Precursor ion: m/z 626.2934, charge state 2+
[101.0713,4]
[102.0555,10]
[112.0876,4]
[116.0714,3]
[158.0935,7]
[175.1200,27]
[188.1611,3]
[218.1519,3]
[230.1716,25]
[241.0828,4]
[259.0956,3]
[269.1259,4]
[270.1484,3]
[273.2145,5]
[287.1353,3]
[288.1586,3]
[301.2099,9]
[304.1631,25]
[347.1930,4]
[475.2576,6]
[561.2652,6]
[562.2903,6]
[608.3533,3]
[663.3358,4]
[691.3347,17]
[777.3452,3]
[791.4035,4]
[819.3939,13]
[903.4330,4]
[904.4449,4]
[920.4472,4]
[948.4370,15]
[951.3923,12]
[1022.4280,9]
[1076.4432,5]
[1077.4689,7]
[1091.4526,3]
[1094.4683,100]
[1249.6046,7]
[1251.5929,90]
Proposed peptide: [TMT6plex]-AC[Propionamide]SEQEER, probability 0.99
Chemical formula: C46[13C]4H83N14[15N]O20S
Monoisotopic mass: 1250.5764 Da
Matched intensity: 64%
Bonds covered: 7 of 7
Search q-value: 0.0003
Species: Mus musculus
Observed mass: 1250.572 Da
Fragment ions:
ion	m/z
p	1251.5929
y1	175.1200
cleaved tag	230.1716
y2	304.1631
b4	691.3347
b6	948.4370
b5	819.3939
y7	951.3923
imm. E	102.0555
b1	301.2099
y1-NH3	158.0935
b2	475.2576
b3	562.2903
y4	561.2652
a1	273.2145
imm. R-NH3	112.0876
a6	920.4472
a5	791.4035
imm. Q	101.0713
a4	663.3358
y2-NH3	287.1353
y6	777.3452

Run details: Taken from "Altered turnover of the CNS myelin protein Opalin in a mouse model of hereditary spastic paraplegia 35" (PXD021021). The sample material stems from Mus musculus. Digestion enzyme: trypsin. Recorded on LTQ Orbitrap Velos. Where isotope peaks gave a fragment's charge, it was converted to its singly charged m/z.